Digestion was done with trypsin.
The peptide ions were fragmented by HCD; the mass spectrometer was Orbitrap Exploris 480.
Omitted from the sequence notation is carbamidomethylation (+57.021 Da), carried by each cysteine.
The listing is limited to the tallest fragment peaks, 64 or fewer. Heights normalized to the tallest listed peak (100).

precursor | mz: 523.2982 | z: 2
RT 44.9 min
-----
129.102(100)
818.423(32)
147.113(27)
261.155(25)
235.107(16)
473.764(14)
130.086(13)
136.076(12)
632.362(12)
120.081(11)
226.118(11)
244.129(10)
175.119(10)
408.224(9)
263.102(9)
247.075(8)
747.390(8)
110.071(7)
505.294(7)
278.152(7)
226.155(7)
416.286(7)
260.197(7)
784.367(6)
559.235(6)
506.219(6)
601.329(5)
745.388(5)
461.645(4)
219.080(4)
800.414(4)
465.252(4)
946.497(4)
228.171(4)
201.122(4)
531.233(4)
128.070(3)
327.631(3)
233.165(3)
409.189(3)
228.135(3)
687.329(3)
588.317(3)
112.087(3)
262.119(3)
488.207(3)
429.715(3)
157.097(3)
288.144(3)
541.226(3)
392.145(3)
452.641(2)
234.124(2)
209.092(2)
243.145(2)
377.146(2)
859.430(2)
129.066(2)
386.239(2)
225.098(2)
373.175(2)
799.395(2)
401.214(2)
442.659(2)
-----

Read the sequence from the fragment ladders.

Precursor record: m/z 523.2982 | charge 2+ | neutral mass 1044.582 Da.

y ladder (C-terminus first), start = water + proton (19.018):
y1 147.113: +128.095 = K
y2 260.197: +113.084 = L/I
y ion 416.286: +156.089 = maybe R, or G + V; order not shown
y ion 632.362: +216.076 = maybe D + T, or E + S; order not shown
y ion 747.390: +115.028 = D
y ion 818.423: +71.033 = A
Step from the last y ion to MH+: 227.17 = maybe K + V; order not shown

Reading the b ions from the N-terminus, with a proton (1.007) as the start:
b2 228.171: +227.164 = maybe K + V; order not shown
b ion 687.329: +459.158 = residues not identified by this step
Last b ion to MH+ minus water: 340.25 = residues not identified by this step

b 687.329 plus y 416.286 differs from the neutral mass plus two protons by 57.02 = G
b 687.329 plus y 260.197 differs from the neutral mass plus two protons by 99.07 = V

From these steps alone: [227.164 Da]AD[216.076 Da]GVLK. I and L are not distinguished.

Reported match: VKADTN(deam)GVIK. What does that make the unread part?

The gap of 227.164 is VK, calculated 227.163.
The gap of 216.076 is TN(deam), calculated 216.075.
Its calculated mass is 1044.582 Da, and the precursor gives 1044.582.

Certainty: 0.95
What each peak is: 129.102 is y1-H2O; 130.086 is y1-NH3; 147.113 is y1; 228.171 is b2; 260.197 is y2; 416.286 is y4; 465.252 is y9-NH3++; 473.764 is y9++; 632.362 is y6; 687.329 is b7; 747.390 is y7; 800.414 is y8-H2O; 818.423 is y8